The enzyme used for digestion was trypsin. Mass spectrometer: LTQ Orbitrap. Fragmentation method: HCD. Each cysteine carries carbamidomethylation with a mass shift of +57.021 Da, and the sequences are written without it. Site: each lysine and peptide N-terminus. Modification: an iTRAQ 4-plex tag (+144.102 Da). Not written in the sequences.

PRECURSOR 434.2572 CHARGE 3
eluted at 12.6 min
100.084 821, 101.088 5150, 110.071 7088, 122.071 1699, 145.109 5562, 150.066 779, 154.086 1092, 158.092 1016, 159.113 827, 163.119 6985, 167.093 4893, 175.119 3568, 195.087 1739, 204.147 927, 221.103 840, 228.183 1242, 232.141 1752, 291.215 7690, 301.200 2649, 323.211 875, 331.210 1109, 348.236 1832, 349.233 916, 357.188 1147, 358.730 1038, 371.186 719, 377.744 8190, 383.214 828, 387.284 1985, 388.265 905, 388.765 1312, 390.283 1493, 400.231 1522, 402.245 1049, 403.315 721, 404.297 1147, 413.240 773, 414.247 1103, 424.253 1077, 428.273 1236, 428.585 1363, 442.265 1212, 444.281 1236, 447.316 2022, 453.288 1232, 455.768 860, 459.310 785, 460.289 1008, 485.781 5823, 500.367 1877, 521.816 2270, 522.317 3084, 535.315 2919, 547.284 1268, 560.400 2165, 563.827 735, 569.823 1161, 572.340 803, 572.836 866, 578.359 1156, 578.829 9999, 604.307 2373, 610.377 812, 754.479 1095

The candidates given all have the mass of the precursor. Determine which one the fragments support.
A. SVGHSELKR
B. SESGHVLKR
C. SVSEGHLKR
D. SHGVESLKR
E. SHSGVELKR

Which one? C, SVSEGHLKR.

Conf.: 99%
Ion assignments: {"y1 +R": 175.119, "y2 +K": 447.316, "y3 +L": 560.400, "y4²⁺ +H": 349.233, "y5 +G": 754.479, "y5²⁺": 377.744, "y6²⁺ +E": 442.265, "y7²⁺ +S": 485.781, "y8²⁺ +V": 535.315, "b1 +S": 232.141, "b2 +V": 331.210, "b4 +SE": 547.284, "b5 +G": 604.307, "b6²⁺ +H": 371.186, "b8²⁺ +LK": 563.827, "y1-NH3": 158.092, "b3-H2O": 400.231, "a1": 204.147, "precursor-NH3³⁺": 428.585, "immonium H": 110.071, "whole tag": 145.109}